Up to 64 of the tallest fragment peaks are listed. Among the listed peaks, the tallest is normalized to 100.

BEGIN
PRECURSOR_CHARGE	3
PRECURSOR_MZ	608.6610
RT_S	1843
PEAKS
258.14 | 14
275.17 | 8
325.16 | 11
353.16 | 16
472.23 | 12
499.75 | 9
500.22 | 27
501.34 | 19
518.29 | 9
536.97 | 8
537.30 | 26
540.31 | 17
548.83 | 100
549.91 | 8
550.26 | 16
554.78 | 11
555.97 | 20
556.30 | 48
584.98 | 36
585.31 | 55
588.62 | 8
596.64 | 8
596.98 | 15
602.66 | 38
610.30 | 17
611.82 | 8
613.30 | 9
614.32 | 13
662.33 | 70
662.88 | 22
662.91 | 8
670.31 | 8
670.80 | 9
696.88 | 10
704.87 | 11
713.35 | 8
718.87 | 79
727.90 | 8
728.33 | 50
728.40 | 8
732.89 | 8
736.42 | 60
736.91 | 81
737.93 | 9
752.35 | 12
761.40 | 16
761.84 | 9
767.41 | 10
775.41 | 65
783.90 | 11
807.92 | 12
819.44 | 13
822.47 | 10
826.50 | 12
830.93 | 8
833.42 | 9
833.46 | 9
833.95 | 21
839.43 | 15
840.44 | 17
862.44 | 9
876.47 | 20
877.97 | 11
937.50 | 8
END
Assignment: ASGHFIDNRPLDLIQK (prob. 0.99)
Mods: none; Chemical formula: C81H130N24O24; Monoisotopic mass: 1822.9690 Da; Mass error: -4.3 ppm; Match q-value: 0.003; Peptide ends: one end was not made by the enzyme; Stretches of unproven order: G3-H4, N8-R9, P10-D12
Assigned peaks:
258.14,y_2-NH3
275.17,y_2
353.16,b_4
472.23,a_5
499.75,b_9++
500.22,b_5
501.34,y_4
540.31,y_9-NH3++
548.83,y_9++
584.98,y_15+++
585.31,a_6
602.66,parent-H2O+++
613.30,b_6
662.33,b_12++
662.88,y_11++
718.87,b_13++
727.90,y_12-NH3++
728.33,b_7
728.40,y_12-NH3++ M+1
736.42,y_12++
736.91,y_12++ M+1
775.41,b_14++
826.50,y_7
830.93,b_15-NH3++
833.46,y_14++
839.43,b_15++

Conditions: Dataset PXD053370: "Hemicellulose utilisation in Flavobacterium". The specimen is from Flavobacterium sp. F52. Recorded for this sample: strain: DSM2064 (UW101); material: whole cells; medium: minimal A medium with xyloglucan. Proteolysis was carried out with trypsin. Spectra from Orbitrap Fusion.